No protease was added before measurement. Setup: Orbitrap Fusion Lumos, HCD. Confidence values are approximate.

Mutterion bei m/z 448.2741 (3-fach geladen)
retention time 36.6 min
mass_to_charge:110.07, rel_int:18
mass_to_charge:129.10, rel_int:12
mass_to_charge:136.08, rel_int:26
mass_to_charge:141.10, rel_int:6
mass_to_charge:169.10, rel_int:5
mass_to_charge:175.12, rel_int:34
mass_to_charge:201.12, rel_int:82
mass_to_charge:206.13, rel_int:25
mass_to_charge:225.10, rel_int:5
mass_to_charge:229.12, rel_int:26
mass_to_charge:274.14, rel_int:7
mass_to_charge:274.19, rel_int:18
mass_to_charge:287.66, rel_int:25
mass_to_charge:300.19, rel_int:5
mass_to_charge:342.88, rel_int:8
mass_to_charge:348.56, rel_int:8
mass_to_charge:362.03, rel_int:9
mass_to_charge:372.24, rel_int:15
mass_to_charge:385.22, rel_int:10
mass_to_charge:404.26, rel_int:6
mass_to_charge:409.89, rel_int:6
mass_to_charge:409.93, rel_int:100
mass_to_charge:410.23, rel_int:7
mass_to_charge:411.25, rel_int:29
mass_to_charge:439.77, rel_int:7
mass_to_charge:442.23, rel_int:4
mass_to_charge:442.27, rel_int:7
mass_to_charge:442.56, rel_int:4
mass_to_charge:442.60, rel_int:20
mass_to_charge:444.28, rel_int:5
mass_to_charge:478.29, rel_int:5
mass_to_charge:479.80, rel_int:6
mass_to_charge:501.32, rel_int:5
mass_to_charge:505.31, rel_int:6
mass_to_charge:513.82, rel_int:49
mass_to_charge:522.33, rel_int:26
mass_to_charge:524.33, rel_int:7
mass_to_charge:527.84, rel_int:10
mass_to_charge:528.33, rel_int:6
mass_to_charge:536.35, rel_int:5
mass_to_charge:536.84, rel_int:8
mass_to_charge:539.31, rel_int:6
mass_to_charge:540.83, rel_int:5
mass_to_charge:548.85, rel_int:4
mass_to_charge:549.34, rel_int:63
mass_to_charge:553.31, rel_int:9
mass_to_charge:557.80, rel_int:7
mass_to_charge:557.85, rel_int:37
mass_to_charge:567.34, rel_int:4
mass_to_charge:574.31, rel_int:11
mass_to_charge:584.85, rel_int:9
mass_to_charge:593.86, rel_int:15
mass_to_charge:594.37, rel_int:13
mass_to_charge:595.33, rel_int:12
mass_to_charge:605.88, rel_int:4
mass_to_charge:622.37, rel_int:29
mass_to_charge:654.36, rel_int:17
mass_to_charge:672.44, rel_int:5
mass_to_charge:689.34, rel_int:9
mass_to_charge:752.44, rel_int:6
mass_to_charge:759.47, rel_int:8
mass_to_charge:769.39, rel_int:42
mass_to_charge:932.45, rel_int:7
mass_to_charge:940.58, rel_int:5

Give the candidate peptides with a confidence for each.
DLAPRAKIFRR - 99%

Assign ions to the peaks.
409.93: y10(3+), 201.12: a2, 549.34: y9-17(2+), 513.82: y8-17(2+), 557.85: y9(2+), 175.12: y1, 229.12: b2, 522.33: y8(2+), 442.60: p-17(3+), 372.24: y9(3+), 553.31: b5, 584.85: b10(2+), 348.56: y8(3+), 442.27: p-18(3+), 752.44: b7, 478.29: y3, 605.88: y10-17(2+)
Likely also present: DLRPATDYHVR [z=3] - 274.19: y2, 385.22: b3, 411.25: y3, 574.31: y4, 654.36: b6, 689.34: y5, 769.39: b7, 932.45: b8